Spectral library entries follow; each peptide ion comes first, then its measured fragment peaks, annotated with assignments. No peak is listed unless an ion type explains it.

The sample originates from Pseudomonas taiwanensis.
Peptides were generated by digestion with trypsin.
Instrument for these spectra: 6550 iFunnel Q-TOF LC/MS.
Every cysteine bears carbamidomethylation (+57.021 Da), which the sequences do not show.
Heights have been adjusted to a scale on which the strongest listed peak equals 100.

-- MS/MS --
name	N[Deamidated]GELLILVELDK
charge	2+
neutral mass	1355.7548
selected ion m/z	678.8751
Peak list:
72.080 <39> [imm V] / 86.095 <100> [imm L/I] / 102.054 <19> [imm E] / 145.060 <12> [a2]
147.113 <20> [y1] / 199.180 <42> [internal LL-CO] / 227.175 <38> [internal LL] / 274.100 <9> [a3]
284.087 <11> [b3-H2O] / 302.098 <55> [b3] / 326.244 <8> [internal ILV] / 375.221 <23> [y3]
387.188 <25> [a4] / 415.183 <47> [b4] / 500.271 <15> [a5] / 504.263 <14> [y4]
528.270 <40> [b5] / 603.334 <30> [y5] / 641.350 <23> [b6] / 716.422 <53> [y6]
829.502 <51> [y7] / 942.588 <49> [y8] / 1055.677 <11> [y9]
ID confidence: good, 90%

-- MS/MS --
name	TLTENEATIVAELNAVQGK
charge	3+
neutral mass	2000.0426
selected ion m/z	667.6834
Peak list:
72.079 <55> [imm V] / 86.094 <100> [imm L/I] / 187.142 <17> [a2] / 204.133 <27> [y2]
215.137 <19> [b2] / 314.181 <7> [y3-H2O] / 315.167 <11> [y3-NH3] / 332.193 <21> [y3]
431.263 <15> [y4] / 502.300 <11> [y5] / 616.345 <23> [y6] / 712.398 <4> [y7-NH3]
729.431 <18> [y7] / 741.344 <5> [b7-H2O] / 842.390 <10> [b8-H2O] / 858.471 <23> [y8]
929.510 <25> [y9] / 955.478 <12> [b9-H2O] / 973.492 <6> [b9] / 1028.579 <5> [y10]
1072.565 <5> [b10]
ID confidence: firm, 99%

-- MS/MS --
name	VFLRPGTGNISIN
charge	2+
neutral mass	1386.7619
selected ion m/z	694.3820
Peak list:
72.079 <21> [imm V] / 86.094 <100> [imm L/I] / 120.078 <12> [imm F] / 133.059 <56> [y1]
173.127 <8> [internal IS-CO] / 201.121 <15> [internal IS] / 219.149 <12> [a2] / 229.115 <5> [y2-NH3]
246.143 <36> [y2] / 247.142 <18> [b2] / 316.155 <5> [y3-NH3] / 333.178 <14> [y3]
516.327 <16> [b4] / 528.306 <6> [b10++] / 528.811 <8> [b10++ M+1] / 562.817 <19> [b11-H2O++]
563.316 <20> [b11-NH3++] / 571.819 <8> [b11++] / 619.860 <6> [b12-NH3++] / 628.362 <4> [b12++]
685.877 <6> [parent-NH3++] / 771.447 <3> [b7] / 872.450 <9> [y9] / 942.517 <12> [b9]
1011.522 <4> [y10-NH3] / 1027.607 <5> [a10] / 1055.602 <8> [b10] / 1124.633 <8> [b11-H2O]
1125.630 <10> [b11-H2O M+1] / 1141.632 <3> [y11] / 1142.642 <13> [b11] / 1255.716 <4> [b12]
ID confidence: firm, 99%